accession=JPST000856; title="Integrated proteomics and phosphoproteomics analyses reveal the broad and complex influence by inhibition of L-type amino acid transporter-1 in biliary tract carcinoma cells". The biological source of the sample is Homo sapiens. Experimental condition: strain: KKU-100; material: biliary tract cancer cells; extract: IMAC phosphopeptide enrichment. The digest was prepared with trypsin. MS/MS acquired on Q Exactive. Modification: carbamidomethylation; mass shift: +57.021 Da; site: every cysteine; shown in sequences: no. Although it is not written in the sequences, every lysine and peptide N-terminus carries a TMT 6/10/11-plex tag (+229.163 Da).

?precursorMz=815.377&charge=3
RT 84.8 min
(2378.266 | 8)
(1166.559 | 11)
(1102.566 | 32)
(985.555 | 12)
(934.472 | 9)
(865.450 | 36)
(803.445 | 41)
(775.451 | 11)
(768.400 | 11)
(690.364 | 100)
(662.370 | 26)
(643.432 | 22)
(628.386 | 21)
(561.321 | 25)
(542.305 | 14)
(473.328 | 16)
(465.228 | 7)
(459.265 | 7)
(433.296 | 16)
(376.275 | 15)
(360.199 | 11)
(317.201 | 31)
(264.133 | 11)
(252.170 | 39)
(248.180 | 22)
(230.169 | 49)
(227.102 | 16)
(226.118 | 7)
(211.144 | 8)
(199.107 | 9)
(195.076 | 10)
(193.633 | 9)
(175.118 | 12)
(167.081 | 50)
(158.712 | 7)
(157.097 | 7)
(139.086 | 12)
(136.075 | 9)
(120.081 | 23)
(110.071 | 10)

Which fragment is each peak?
120.081 -> F immonium | 175.118 -> y1 | 230.169 -> cleaved tag | 317.201 -> b1 | 360.199 -> y3 | 459.265 -> y4 | 465.228 -> y8²⁺ | 542.305 -> y5-CH4SO | 561.321 -> b3 | 662.370 -> a4 | 690.364 -> b4 | 768.400 -> y7-CH4SO | 775.451 -> a5 | 803.445 -> b5 | 865.450 -> y8-CH4SO | 985.555 -> b7-H3PO4 | 1166.559 -> y11-H3PO4

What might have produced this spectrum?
{"SPFEIIS[Phospho]PPAS[Phospho]PPEM[Oxidation]VGQR": "confident, 99%"}

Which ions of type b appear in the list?
b1, b3, b4 and b5.